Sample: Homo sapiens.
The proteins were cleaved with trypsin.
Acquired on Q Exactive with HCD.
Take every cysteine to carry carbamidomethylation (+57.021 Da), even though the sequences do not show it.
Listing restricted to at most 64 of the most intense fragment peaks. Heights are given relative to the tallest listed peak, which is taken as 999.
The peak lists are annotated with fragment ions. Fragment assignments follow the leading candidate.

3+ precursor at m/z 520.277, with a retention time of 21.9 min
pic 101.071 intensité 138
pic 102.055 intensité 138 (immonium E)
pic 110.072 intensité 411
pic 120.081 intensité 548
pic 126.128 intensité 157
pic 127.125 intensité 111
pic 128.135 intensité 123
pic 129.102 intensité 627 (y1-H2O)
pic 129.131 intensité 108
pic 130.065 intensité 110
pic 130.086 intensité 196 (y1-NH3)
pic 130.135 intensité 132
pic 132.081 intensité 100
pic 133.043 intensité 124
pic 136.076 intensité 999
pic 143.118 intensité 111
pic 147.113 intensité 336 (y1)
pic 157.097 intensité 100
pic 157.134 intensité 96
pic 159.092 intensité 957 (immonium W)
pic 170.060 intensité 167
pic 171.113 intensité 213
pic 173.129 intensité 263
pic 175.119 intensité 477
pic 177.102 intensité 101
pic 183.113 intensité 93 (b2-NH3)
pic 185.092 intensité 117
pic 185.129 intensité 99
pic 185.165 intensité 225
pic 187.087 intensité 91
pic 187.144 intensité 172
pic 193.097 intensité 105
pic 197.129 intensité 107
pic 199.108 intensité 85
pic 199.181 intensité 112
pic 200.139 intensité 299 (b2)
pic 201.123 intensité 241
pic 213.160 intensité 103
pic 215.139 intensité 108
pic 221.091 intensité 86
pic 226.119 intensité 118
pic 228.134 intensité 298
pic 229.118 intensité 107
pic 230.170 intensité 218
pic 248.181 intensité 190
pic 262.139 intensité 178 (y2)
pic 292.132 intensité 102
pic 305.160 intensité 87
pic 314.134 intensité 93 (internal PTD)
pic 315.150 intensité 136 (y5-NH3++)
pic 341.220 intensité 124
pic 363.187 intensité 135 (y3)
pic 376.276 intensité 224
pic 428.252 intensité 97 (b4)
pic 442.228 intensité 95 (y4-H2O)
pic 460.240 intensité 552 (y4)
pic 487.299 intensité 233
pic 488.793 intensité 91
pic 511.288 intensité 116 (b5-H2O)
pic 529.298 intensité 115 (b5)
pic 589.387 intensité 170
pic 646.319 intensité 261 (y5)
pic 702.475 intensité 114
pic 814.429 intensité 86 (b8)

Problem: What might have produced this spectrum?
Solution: KAEVTLDGVWPTDK 0.99

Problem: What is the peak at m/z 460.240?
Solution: That's y4 at m/z 460.240, in other words the last 4 residues (PTDK), charge 1+.

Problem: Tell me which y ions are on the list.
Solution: y1, y2, y3, y4 and y5.

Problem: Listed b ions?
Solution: b2, b4, b5 and b8.

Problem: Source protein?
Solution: Nuclear pore complex protein Nup98-Nup96 (NUP98, P52948), residues 818 to 831.